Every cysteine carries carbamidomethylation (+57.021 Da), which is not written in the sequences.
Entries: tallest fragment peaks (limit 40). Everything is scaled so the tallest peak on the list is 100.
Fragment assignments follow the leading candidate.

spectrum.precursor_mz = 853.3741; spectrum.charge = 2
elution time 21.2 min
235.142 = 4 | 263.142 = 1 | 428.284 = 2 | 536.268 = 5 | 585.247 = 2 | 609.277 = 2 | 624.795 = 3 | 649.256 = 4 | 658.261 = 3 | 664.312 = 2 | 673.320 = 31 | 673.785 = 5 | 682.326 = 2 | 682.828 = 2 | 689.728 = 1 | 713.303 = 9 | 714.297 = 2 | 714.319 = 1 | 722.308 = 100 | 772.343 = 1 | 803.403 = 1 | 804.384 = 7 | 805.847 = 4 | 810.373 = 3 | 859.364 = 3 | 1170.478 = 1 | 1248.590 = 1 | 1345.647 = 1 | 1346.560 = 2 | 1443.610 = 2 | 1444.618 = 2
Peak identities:
a2: 235.142
b2: 263.142
y4: 536.268
internal PPSSTD: 585.247
y11-H3PO4++: 624.795
y12-H3PO4++: 673.320
y11++: 673.785
y12-H2O++: 713.303
y12++: 722.308
precursor-H3PO4++: 804.384
y6: 859.364
b10: 1170.478
y11-H3PO4: 1248.590
y12-H3PO4: 1345.647
y11: 1346.560
y12: 1443.610
y12 isotope: 1444.618
Ranked matches:
#1 YVPPSSTDRS(ph)PYEK 0.85
Cleavages seen: 4 of 13
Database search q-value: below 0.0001
Protein's organism: Homo sapiens
Measured neutral mass: 1704.734 Da

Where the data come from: The sample material stems from Homo sapiens. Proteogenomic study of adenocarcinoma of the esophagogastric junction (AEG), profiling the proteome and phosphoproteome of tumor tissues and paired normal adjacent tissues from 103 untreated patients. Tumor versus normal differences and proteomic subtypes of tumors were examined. Proteins were subjected to digestion with trypsin. The measurements were made on autoflex.